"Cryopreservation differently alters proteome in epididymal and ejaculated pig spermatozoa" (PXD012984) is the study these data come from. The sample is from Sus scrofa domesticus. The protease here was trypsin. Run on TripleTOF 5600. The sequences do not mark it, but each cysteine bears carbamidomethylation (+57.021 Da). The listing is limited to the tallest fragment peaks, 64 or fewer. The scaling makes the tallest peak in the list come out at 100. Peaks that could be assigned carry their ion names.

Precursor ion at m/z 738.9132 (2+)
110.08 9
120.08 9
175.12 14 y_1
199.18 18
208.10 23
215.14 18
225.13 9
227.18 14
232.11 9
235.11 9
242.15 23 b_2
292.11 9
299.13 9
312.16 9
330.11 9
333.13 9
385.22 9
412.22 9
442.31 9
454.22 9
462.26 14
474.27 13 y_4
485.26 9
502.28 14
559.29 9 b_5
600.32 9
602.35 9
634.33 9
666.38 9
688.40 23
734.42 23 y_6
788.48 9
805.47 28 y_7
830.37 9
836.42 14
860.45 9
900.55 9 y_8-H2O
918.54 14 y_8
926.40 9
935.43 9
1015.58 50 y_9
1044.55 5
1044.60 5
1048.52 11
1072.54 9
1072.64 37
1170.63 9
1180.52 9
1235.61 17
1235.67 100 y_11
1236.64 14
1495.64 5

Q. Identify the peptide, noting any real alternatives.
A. LQYGPLAFILGER (prob. 99%)

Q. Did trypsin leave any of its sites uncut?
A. None.

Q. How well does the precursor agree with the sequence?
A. Calc. m/z 738.9141, error -1.2 ppm.

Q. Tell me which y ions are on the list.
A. y1, y4, y6, y7, y8, y9 and y11.

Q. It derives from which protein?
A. NADH dehydrogenase [ubiquinone] 1 alpha subcomplex subunit 10, mitochondrial (NDUFA10, A0A8D2BUJ8), residues 38 to 50; number of other genes with the same peptide: 7.